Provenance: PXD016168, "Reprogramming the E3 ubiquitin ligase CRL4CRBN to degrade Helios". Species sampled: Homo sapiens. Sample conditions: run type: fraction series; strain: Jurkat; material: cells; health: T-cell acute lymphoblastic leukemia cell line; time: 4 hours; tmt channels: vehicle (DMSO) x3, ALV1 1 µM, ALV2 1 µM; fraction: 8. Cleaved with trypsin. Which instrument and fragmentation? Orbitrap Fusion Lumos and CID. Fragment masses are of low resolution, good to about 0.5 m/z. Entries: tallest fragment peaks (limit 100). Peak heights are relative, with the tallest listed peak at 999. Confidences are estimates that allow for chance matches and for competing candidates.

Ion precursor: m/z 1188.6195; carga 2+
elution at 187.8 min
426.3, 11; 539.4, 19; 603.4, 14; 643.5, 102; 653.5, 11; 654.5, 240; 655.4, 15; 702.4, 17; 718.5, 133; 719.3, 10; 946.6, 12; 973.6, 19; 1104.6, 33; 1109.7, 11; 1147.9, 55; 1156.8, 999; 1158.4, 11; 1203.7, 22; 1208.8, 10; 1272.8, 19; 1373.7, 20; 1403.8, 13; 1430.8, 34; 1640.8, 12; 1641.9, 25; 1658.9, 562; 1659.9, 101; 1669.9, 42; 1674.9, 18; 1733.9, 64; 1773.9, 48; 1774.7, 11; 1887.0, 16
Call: [TMT6plex]-M[Oxidation]LLDPMGGIVMTNDGNAILR
ID confidence: high, 90%
Modified residues: a TMT 6/10/11-plex tag on the N-terminus and oxidation on M1; Molecular formula: C98[13C]4H175N26[15N]O31S3; Precursor mass error: +1.3 ppm; Share of listed intensity explained: 42%; Bonds covered: 7 of 19; Protein's organism: Homo sapiens
Interpreted peaks: 603.4 -> b3+ | 643.5 -> y6+ | 718.5 -> b4+ | 719.3 -> b4+ isotope | 973.6 -> y9+ | 1104.6 -> y10+ | 1203.7 -> y11+ | 1272.8 -> b10+ | 1403.8 -> b11+ | 1430.8 -> y14+ | 1641.9 -> y16-NH3+ | 1658.9 -> y16+ | 1659.9 -> y16+ isotope | 1733.9 -> b14+